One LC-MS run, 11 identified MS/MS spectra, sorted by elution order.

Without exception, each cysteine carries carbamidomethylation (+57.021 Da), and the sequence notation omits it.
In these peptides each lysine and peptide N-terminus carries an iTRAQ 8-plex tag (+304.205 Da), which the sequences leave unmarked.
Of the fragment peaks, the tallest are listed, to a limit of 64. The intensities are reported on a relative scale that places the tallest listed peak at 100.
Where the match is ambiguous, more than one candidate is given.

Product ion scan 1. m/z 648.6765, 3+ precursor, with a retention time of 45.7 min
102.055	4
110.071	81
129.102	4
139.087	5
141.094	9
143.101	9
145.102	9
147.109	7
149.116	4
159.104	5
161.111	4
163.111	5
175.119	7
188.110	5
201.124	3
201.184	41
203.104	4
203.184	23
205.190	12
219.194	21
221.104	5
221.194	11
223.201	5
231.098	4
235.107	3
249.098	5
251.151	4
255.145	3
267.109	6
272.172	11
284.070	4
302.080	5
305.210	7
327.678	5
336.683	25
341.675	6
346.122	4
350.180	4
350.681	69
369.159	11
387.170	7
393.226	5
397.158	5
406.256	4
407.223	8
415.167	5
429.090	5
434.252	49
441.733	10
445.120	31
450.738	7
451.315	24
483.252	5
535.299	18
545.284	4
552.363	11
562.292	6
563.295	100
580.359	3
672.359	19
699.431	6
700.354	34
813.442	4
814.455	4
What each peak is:
m/z 451.315: y1 +K
m/z 552.363: y2 +T
m/z 699.431: y3 +F
m/z 814.455: y4 +D
m/z 434.252: b1 +E
m/z 563.295: b2 +E
m/z 700.354: b3 +H
m/z 350.681: b3^2
m/z 813.442: b4 +L
m/z 407.223: b4^2
m/z 450.738: b5^2 +S
m/z 545.284: b2-H2O
m/z 341.675: b3-H2O^2
m/z 441.733: b5-H2O^2
m/z 406.256: a1
m/z 535.299: a2
m/z 672.359: a3
m/z 201.124: int(LS)
m/z 203.104: int(TE-CO)
m/z 231.098: int(TE)
m/z 249.098: int(EH-H2O)
m/z 251.151: int(HL)
m/z 267.109: int(EH)
m/z 346.122: int(TED)
m/z 102.055: imm E
m/z 110.071: imm H
m/z 305.210: tag ion
Proposed peptides:
  EEHLSTEDFTK: 0.99

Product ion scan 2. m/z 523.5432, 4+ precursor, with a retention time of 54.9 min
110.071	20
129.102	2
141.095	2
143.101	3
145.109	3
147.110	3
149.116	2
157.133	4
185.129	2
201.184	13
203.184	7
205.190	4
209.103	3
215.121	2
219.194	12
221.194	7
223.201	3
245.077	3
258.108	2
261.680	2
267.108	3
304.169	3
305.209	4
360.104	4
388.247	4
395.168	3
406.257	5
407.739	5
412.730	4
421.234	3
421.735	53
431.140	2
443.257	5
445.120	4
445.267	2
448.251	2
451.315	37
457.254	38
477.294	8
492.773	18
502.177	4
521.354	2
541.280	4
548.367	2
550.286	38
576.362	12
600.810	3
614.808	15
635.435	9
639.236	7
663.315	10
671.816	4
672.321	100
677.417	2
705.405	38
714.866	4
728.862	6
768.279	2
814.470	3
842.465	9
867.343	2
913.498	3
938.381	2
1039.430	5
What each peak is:
m/z 451.315: y1 +K
m/z 261.680: y2^2 +A
m/z 635.435: y3 +L
m/z 406.257: b1 +T
m/z 477.294: b2 +A
m/z 576.362: b3 +V
m/z 705.405: b4 +E
m/z 842.465: b5 +H
m/z 421.735: b5^2
m/z 913.498: b6 +A
m/z 457.254: b6^2
m/z 492.773: b7^2 +A
m/z 550.286: b8^2 +D
m/z 614.808: b9^2 +E
m/z 672.321: b10^2 +D
m/z 728.862: b11^2 +I
m/z 412.730: b5-H2O^2
m/z 448.251: b6-H2O^2
m/z 541.280: b8-H2O^2
m/z 663.315: b10-H2O^2
m/z 548.367: a3
m/z 677.417: a4
m/z 814.470: a5
m/z 157.133: int(LA-CO)
m/z 185.129: int(LA)
m/z 209.103: int(HA)
m/z 245.077: int(DE)
m/z 258.108: int(AAD)
m/z 267.108: int(EH)
m/z 360.104: int(DED)
m/z 395.168: int(HAAD)
m/z 431.140: int(ADED)
m/z 110.071: imm H
m/z 305.209: tag ion
Proposed peptides:
  TAVEHAADEDILAK: 0.99

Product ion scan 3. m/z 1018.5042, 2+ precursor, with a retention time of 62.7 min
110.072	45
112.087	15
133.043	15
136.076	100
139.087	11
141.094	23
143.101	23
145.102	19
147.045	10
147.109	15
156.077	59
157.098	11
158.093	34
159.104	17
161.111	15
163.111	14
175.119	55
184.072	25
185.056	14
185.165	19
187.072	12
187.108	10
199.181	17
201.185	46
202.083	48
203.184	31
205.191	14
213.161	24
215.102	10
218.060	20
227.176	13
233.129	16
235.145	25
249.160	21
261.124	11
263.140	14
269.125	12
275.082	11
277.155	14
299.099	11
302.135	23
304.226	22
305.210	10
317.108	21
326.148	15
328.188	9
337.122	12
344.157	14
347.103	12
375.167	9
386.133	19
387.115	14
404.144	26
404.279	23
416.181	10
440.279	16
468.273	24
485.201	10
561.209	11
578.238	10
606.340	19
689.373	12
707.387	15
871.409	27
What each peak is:
m/z 175.119: y1 +R
m/z 578.238: y5
m/z 468.273: b1 +Y
m/z 871.409: b5
m/z 158.093: y1-NH3
m/z 344.157: y3-NH3
m/z 561.209: y5-NH3
m/z 440.279: a1
m/z 275.082: int(GCG)
m/z 299.099: int(NSD-H2O)
m/z 302.135: int(SDV)
m/z 317.108: int(NSD)
m/z 328.188: int(DVI)
m/z 347.103: int(CGE)
m/z 404.144: int(SNSD)
m/z 416.181: int(NSDV)
m/z 112.087: imm R-NH3
m/z 133.043: imm C(cam)
m/z 136.076: imm Y
m/z 305.210: tag ion
Proposed peptides:
  YSNSDVIIYVGCGER: 0.90

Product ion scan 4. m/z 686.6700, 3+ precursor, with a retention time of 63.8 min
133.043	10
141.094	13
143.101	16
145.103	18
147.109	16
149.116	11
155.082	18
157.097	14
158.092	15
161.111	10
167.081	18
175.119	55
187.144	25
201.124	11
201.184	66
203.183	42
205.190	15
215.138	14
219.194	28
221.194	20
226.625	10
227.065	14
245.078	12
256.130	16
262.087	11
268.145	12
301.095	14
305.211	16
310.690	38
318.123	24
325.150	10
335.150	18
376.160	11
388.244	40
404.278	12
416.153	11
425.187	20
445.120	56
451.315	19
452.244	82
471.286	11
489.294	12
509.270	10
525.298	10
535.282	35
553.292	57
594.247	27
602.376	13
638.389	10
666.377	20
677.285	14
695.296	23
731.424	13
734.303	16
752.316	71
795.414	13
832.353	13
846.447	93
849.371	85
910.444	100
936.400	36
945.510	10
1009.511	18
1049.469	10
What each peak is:
m/z 175.119: y1 +R
m/z 335.150: y2 +C
m/z 594.247: y4 +CV
m/z 695.296: y5 +T
m/z 752.316: y6 +G
m/z 849.371: y7 +P
m/z 425.187: y7^2
m/z 936.400: y8 +S
m/z 1049.469: y9 +L
m/z 452.244: b1 +M(+15.99)
m/z 553.292: b2 +T
m/z 666.377: b3 +I
m/z 795.414: b4 +E
m/z 910.444: b5 +D
m/z 1009.511: b6 +V
m/z 158.092: y1-NH3
m/z 318.123: y2-NH3
m/z 677.285: y5-H2O
m/z 734.303: y6-H2O
m/z 832.353: y7-NH3
m/z 489.294: b2-CH4SO
m/z 535.282: b2-H2O
m/z 602.376: b3-CH4SO
m/z 731.424: b4-CH4SO
m/z 846.447: b5-CH4SO
m/z 945.510: b6-CH4SO
m/z 525.298: a2
m/z 638.389: a3
m/z 155.082: int(PG)
m/z 187.144: int(TI-CO)
m/z 201.124: int(LS)
m/z 215.138: int(TI)
m/z 227.065: int(ED-H2O)
m/z 245.078: int(ED)
m/z 256.130: int(PGT)
m/z 262.087: int(TC)
m/z 416.153: int(PGTC)
m/z 133.043: imm C(cam)
m/z 305.211: tag ion
Proposed peptides:
  M(+15.99)TIEDVLSPGTCVCR: 0.99

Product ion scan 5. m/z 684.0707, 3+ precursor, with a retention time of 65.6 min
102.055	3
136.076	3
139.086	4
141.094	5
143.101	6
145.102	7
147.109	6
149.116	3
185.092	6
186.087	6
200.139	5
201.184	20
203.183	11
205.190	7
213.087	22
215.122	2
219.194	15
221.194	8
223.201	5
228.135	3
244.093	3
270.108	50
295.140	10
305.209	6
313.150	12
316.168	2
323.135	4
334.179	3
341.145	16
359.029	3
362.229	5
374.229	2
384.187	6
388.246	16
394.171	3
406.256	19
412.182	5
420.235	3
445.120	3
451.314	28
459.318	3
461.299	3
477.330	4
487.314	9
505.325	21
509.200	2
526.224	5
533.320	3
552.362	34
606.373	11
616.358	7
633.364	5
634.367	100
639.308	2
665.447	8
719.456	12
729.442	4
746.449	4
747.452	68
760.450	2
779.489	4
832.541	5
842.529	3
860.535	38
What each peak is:
m/z 451.314: y1 +K
m/z 552.362: y2 +T
m/z 665.447: y3 +L
m/z 779.489: y4 +N
m/z 406.256: b1 +T
m/z 505.325: b2 +V
m/z 634.367: b3 +E
m/z 747.452: b4 +L
m/z 860.535: b5 +L
m/z 487.314: b2-H2O
m/z 616.358: b3-H2O
m/z 729.442: b4-H2O
m/z 842.529: b5-H2O
m/z 477.330: a2
m/z 606.373: a3
m/z 719.456: a4
m/z 832.541: a5
m/z 185.092: int(PD-CO)
m/z 186.087: int(AN)
m/z 200.139: int(NL-CO)
m/z 213.087: int(PD)
m/z 228.135: int(NL)
m/z 244.093: int(DGA)
m/z 270.108: int(PDG)
m/z 341.145: int(PDGA)
m/z 412.182: int(PDGAA)
m/z 526.224: int(PDGAAN)
m/z 102.055: imm E
m/z 305.209: tag ion
Proposed peptides:
  TVELLPDGAANLTK: 0.99

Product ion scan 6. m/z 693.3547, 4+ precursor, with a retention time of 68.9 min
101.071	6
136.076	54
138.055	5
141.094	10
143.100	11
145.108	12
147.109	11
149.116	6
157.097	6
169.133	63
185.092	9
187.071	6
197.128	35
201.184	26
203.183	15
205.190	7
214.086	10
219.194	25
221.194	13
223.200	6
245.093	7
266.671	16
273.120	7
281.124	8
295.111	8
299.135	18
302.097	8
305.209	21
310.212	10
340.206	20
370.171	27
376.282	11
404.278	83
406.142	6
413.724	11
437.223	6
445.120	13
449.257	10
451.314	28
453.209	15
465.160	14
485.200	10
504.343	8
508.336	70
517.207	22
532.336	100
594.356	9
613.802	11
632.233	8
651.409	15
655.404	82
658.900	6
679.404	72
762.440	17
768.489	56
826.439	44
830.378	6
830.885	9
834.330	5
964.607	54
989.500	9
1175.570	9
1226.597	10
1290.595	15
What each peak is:
m/z 451.314: y1 +K
m/z 508.336: y2 +G
m/z 655.404: y3 +F
m/z 768.489: y4 +I
m/z 964.607: y6 +PV
m/z 404.278: b1 +V
m/z 532.336: b2 +Q
m/z 679.404: b3 +F
m/z 826.439: b4 +M(+15.99)
m/z 989.500: b5 +Y
m/z 1175.570: b7 +GE
m/z 1290.595: b8 +D
m/z 762.440: b4-CH4SO
m/z 1226.597: b8-CH4SO
m/z 376.282: a1
m/z 504.343: a2
m/z 651.409: a3
m/z 157.097: int(PS-CO)
m/z 169.133: int(PV-CO)
m/z 185.092: int(PS)
m/z 187.071: int(GE)
m/z 197.128: int(PV)
m/z 245.093: int(M(+15.99)P)
m/z 273.120: int(SNA)
m/z 281.124: int(PSN-H2O)
m/z 295.111: int(FM(+15.99))
m/z 299.135: int(PSN)
m/z 302.097: int(GED)
m/z 310.212: int(PVI)
m/z 370.171: int(PSNA)
m/z 465.160: int(YGED)
m/z 517.207: int(PSNAM(+15.99))
m/z 101.071: imm Q
m/z 136.076: imm Y
m/z 305.209: tag ion
Proposed peptides:
  VQFM(+15.99)YGEDPSNAM(+15.99)PVIFGK: 0.99

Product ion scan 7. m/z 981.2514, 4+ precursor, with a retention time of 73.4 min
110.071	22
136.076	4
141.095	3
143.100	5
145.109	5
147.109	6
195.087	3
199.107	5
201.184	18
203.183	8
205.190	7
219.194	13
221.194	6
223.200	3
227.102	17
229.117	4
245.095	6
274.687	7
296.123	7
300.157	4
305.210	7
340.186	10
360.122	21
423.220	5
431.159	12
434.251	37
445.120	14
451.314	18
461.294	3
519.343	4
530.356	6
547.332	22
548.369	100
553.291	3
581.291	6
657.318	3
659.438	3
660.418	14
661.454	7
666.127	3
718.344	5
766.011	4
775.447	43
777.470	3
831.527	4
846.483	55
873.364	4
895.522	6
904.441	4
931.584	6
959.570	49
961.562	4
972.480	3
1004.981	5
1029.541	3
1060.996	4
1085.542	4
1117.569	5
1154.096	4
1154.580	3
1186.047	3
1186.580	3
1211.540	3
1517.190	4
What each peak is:
m/z 451.314: y1 +K
m/z 548.369: y2 +P
m/z 274.687: y2^2
m/z 661.454: y3 +I
m/z 895.522: y5 +SM(+15.99)
m/z 434.251: b1 +E
m/z 547.332: b2 +L
m/z 660.418: b3 +L
m/z 775.447: b4 +D
m/z 846.483: b5 +A
m/z 959.570: b6 +L
m/z 1060.996: b16^2
m/z 1117.569: b17^2 +L
m/z 530.356: y2-H2O
m/z 831.527: y5-CH4SO
m/z 1029.541: y15-NH3^2
m/z 519.343: a2
m/z 195.087: int(HG)
m/z 199.107: int(PE-CO)
m/z 227.102: int(PE)
m/z 229.117: int(LD)
m/z 245.095: int(PM(+15.99))
m/z 300.157: int(LDA)
m/z 340.186: int(PEL)
m/z 360.122: int(PM(+15.99)D)
m/z 431.159: int(PM(+15.99)DA)
m/z 110.071: imm H
m/z 136.076: imm Y
m/z 305.210: tag ion
Proposed peptides:
  ELLDALPM(+15.99)DAYTHGCILHPELTTDSM(+15.99)IPK: 0.90

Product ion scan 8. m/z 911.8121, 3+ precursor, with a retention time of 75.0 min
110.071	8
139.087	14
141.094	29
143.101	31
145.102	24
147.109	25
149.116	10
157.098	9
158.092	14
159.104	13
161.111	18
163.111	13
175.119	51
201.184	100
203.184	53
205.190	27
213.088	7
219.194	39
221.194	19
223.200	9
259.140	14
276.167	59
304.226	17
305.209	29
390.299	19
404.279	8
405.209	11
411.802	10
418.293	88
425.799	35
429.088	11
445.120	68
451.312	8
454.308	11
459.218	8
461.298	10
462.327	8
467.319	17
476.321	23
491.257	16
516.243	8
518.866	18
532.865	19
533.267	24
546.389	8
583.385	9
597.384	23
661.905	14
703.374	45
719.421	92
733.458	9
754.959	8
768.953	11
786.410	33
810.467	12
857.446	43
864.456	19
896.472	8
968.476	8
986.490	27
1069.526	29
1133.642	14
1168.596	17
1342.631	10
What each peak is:
m/z 175.119: y1 +R
m/z 276.167: y2 +T
m/z 405.209: y3 +E
m/z 533.267: y4 +Q
m/z 703.374: y6 +GI
m/z 418.293: b1 +L
m/z 425.799: b2^2 +K
m/z 476.321: b3^2 +T
m/z 532.865: b4^2 +L
m/z 597.384: b5^2 +E
m/z 661.905: b6^2 +E
m/z 719.421: b7^2 +D
m/z 768.953: b8^2 +V
m/z 158.092: y1-NH3
m/z 259.140: y2-NH3
m/z 516.243: y4-NH3
m/z 786.410: y7-CH4SO
m/z 857.446: y8-CH4SO
m/z 986.490: y9-CH4SO
m/z 467.319: b3-H2O^2
m/z 390.299: a1
m/z 305.209: tag ion
Proposed peptides:
  LKTLEEDVM(+15.99)EAM(+15.99)GIQETR: 0.99

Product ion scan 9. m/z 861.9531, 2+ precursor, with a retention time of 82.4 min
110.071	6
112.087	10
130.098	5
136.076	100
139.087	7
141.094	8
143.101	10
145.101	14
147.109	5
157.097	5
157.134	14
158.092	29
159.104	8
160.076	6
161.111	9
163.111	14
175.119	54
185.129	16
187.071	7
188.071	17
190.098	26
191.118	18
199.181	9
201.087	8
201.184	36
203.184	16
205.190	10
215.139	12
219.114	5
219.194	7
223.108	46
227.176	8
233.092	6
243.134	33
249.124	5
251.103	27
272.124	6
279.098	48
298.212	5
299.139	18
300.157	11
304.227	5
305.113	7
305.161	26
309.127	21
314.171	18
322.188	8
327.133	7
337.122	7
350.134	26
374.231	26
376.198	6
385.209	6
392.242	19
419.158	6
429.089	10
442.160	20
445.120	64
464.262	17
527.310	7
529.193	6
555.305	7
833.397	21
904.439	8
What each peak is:
m/z 175.119: y1 +R
m/z 322.188: y2 +F
m/z 464.262: y4 +AA
m/z 392.242: b1 +S
m/z 555.305: b2 +Y
m/z 833.397: b4 +YD
m/z 904.439: b5 +A
m/z 158.092: y1-NH3
m/z 305.161: y2-NH3
m/z 376.198: y3-NH3
m/z 527.310: a2
m/z 272.124: int(EAA)
m/z 298.212: int(AIL)
m/z 300.157: int(DAI)
m/z 314.171: int(LEA)
m/z 350.134: int(YDA)
m/z 385.209: int(LEAA)
m/z 442.160: int(YYD)
m/z 112.087: imm R-NH3
m/z 136.076: imm Y
Proposed peptides:
  SYYDAILEAAFR: 0.99

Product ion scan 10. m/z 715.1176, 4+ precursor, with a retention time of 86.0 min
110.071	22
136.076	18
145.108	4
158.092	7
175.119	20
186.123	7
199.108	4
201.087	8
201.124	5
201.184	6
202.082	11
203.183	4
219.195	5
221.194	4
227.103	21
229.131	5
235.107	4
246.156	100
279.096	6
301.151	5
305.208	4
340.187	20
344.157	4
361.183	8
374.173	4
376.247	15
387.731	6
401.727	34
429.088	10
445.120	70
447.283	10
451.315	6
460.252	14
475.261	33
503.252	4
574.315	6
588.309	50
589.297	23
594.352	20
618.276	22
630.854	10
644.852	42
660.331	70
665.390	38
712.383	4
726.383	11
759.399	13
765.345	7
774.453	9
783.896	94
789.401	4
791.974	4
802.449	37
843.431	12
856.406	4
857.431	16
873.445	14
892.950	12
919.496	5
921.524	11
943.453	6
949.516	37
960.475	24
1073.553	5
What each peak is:
m/z 175.119: y1 +R
m/z 246.156: y2 +A
m/z 361.183: y3 +D
m/z 460.252: y4 +V
m/z 589.297: y5 +E
m/z 660.331: y6 +A
m/z 759.399: y7 +V
m/z 873.445: y8 +N
m/z 960.475: y9 +S
m/z 1073.553: y10 +L
m/z 376.247: b1 +A
m/z 447.283: b2 +A
m/z 594.352: b3 +F
m/z 665.390: b4 +A
m/z 802.449: b5 +H
m/z 401.727: b5^2
m/z 949.516: b6 +F
m/z 475.261: b6^2
m/z 588.309: b8^2 +PE
m/z 644.852: b9^2 +L
m/z 726.383: b10^2 +Y
m/z 783.896: b11^2 +D
m/z 857.431: b12^2 +F
m/z 892.950: b13^2 +A
m/z 158.092: y1-NH3
m/z 229.131: y2-NH3
m/z 344.157: y3-NH3
m/z 856.406: y8-NH3
m/z 943.453: y9-NH3
m/z 774.453: a5
m/z 921.524: a6
m/z 199.108: int(PE-CO)
m/z 201.087: int(AE)
m/z 201.124: int(LS)
m/z 202.082: int(SN)
m/z 227.103: int(PE)
m/z 279.096: int(YD)
m/z 301.151: int(SNV)
m/z 340.187: int(PEL)
m/z 374.173: int(FPE)
m/z 503.252: int(PELY)
m/z 618.276: int(PELYD)
m/z 765.345: int(PELYDF)
m/z 110.071: imm H
m/z 136.076: imm Y
m/z 305.208: tag ion
Proposed peptides:
  AAFAHFPELYDFALSNVAEVDAR: 0.99

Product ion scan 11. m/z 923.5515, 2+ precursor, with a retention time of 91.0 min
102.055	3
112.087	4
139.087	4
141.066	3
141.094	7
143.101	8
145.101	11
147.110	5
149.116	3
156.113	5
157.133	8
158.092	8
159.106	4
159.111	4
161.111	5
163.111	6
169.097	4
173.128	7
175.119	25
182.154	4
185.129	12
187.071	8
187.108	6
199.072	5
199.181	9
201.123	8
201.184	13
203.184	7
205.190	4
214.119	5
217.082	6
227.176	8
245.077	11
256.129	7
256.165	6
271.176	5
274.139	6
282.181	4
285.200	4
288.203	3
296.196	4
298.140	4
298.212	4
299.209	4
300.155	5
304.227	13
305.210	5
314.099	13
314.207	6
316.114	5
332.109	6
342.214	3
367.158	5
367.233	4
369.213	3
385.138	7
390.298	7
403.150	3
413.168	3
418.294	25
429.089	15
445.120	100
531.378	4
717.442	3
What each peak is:
m/z 175.119: y1 +R
m/z 288.203: y2 +L
m/z 418.294: b1 +L
m/z 531.378: b2 +I
m/z 717.442: b4 +AD
m/z 158.092: y1-NH3
m/z 271.176: y2-NH3
m/z 342.214: y3-NH3
m/z 390.298: a1
m/z 102.055: imm E
m/z 112.087: imm R-NH3
m/z 305.210: tag ion
Proposed peptides:
  LIADESVSLLAAALR: 0.90

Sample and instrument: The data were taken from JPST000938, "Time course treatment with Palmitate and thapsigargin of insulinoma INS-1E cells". The sample was sourced from Rattus rattus. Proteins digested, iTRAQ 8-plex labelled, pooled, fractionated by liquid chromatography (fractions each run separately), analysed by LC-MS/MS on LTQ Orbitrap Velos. Enzyme: trypsin. The instrument was LTQ Orbitrap Velos, and the fragmentation method was HCD.